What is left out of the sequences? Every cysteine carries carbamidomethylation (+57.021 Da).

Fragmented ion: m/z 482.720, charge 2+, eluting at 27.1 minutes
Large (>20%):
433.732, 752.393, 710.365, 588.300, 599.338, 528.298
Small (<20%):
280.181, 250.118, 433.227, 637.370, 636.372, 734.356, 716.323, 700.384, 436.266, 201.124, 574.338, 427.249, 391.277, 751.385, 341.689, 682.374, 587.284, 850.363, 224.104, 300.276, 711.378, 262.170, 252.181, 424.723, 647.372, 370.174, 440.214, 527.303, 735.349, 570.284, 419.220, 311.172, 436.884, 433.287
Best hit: S[Phospho]PTATFEK[Label:2H(4)]
Estimated confidence: 98%
Other contenders: n/a
PTMs: phosphorylation on S1 and a SILAC label on K8 | Molecular formula: C39H58[2H]4N9O17P | Calculated monoisotopic mass: 963.4252 Da | Share of listed intensity explained: 41% | Backbone bonds with an ion: 5 of 7 | From protein: Vasculin-like protein 1 (GPBP1L1, Q9HC44) | Taxon: Homo sapiens
Peak identities:
433.732  prec-H3PO4(2+)
599.338  y5
528.298  y4
280.181  y2
716.323  b7-H3PO4
700.384  y6
427.249  y3
341.689  y6-H2O(2+)
682.374  y6-H2O
587.284  b6-H3PO4
262.170  y2-H2O
440.214  b5-H3PO4

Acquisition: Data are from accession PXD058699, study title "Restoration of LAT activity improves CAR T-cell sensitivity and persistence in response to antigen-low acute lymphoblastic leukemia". Material from Homo sapiens was analysed. Sample conditions: strain: Jurkat (CD22BBz CAR clone) co-incubated with NALM6; material: cells; time: 15 min co-incubation; extract: phosphopeptides (TiO2 and Fe-NTA enrichment); fraction: high pH fraction 5. Protease for the digest: trypsin. How were the spectra acquired? On Q Exactive HF-X, using HCD.